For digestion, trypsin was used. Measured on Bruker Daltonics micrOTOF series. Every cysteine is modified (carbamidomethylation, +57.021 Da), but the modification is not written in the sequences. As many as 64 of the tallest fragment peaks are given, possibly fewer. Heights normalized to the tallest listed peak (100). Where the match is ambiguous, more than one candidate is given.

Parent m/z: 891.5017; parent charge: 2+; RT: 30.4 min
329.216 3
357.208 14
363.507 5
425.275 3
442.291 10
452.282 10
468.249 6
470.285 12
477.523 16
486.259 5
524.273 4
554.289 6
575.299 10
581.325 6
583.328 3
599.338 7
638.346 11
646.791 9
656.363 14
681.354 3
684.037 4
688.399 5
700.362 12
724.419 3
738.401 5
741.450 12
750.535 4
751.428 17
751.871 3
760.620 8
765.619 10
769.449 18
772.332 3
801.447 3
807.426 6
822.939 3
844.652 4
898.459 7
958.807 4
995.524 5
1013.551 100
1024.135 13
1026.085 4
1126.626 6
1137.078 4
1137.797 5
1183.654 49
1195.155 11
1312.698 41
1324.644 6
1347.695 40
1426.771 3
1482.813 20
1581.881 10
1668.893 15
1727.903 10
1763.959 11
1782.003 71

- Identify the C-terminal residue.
  Lysine (K)

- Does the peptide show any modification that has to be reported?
  Nope.

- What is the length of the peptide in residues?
  17 amino acid residues.

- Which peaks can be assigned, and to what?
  {"y5+": 575.299, "y6+ +I": 688.399, "y9+ +PDI": 1013.551, "y10+ +L": 1126.626, "y11+ +G": 1183.654, "y12+ +E": 1312.698, "y14+ +GI": 1482.813, "y15+ +V": 1581.881, "y16+ +S": 1668.893, "b4+": 357.208, "b6+ +IE": 599.338, "b7+ +G": 656.363, "b8+ +L": 769.449, "y4-H2O+": 486.259, "y9-H2O+": 995.524, "y11-H2O++": 583.328, "b5-H2O+": 452.282, "b6-H2O+": 581.325, "b7-H2O+": 638.346, "b8-H2O+": 751.428, "a4+": 329.216, "a8+": 741.450}

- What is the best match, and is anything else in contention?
  LSVGIEGLPDIIADLEK (secure, 99%)

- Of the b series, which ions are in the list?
  b4, b6, b7 and b8.

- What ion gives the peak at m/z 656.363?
  Ion b7+ is the peak at m/z 656.363: the first 7 residues (LSVGIEG), charge 1+.

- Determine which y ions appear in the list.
  y5, y6, y9, y10, y11, y12, y14, y15 and y16.

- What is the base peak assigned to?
  It is y9+ at m/z 1013.551: the last 9 residues (PDIIADLEK), charge 1+.